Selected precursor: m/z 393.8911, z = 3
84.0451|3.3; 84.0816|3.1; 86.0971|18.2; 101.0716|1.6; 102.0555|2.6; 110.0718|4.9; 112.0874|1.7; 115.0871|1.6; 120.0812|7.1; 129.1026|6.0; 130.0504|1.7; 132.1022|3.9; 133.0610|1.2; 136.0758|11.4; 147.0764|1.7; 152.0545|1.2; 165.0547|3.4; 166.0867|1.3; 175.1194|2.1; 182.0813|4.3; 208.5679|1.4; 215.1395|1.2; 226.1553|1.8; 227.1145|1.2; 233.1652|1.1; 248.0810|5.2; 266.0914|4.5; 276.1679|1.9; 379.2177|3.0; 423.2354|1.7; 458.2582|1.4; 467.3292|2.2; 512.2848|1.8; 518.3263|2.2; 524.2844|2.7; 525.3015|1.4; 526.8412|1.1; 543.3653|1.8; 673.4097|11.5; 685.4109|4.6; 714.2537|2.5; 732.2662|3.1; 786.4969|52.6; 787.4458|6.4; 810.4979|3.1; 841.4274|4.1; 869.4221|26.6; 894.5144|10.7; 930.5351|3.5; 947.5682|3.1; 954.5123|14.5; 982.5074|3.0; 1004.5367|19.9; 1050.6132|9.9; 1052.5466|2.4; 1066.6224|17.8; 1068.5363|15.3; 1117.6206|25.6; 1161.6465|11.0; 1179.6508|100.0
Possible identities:
#1 ERLTRTFTR 0.90
Modified residues: none; Chemical formula: C50H86N18O15; Monoisotopic mass: 1178.6520 Da; Error: -0.5 ppm; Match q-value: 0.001; Source protein: Filamin-C (FLNC, Q14315); Protein positions: 2172-2180; Observed mass: 1178.651 Da; Order not shown by the fragments: L3-R5
Labelled peaks:
84.0451 imm(E-H2O)
86.0971 imm(L/I)
102.0555 a1
112.0874 imm(R-NH3)
120.0812 imm(F)
175.1194 y1
276.1679 y2
379.2177 b6++
423.2354 y3
524.2844 y4
894.5144 y7
1050.6132 y8

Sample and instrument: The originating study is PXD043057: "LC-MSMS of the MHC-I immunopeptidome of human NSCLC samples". The sample originates from Homo sapiens. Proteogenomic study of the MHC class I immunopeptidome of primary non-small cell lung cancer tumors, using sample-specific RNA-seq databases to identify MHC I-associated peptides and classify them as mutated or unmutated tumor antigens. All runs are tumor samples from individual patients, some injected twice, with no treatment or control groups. Conditions of this sample: material: lung tumor tissue; clinical group: non-small cell lung carcinoma; extract: MHC class I immunoprecipitation (W6/32), eluted peptides. The peptides were analyzed without enzymatic digestion. The mass spectrometer was orbitrap.